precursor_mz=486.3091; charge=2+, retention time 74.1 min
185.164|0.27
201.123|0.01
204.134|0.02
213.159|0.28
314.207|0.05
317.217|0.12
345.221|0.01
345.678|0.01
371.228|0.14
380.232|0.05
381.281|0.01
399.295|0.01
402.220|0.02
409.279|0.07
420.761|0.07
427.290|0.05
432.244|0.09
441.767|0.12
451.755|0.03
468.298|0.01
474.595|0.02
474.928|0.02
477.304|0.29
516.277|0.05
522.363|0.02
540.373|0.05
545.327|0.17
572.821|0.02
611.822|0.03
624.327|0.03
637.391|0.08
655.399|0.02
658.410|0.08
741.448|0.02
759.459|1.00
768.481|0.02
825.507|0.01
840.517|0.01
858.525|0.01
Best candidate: LVTLLDIGK
Certainty: 0.99
Modified residues: none
Molecular formula: C45H82N10O13
Calculated monoisotopic mass: 970.6063 Da
Error: -2.7 ppm
Share of listed intensity explained: 89%
Bonds covered: 8 of 8
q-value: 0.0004
Order not shown by the fragments: none
Peak labels:
185.164: a2
201.123: int(VT)
204.134: y2
213.159: b2
314.207: b3
317.217: y3
371.228: y7-18^2
380.232: y7^2
399.295: a4
409.279: b4-18
420.761: y8-18^2
427.290: b4
432.244: y4
477.304: parent-18^2
522.363: b5-18
540.373: b5
545.327: y5
637.391: b6-18
655.399: b6
658.410: y6
741.448: y7-18
759.459: y7
768.481: b7
825.507: b8
840.517: y8-18
858.525: y8

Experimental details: Proteolysis: trypsin. These are CID spectra acquired on LTQ Orbitrap Velos.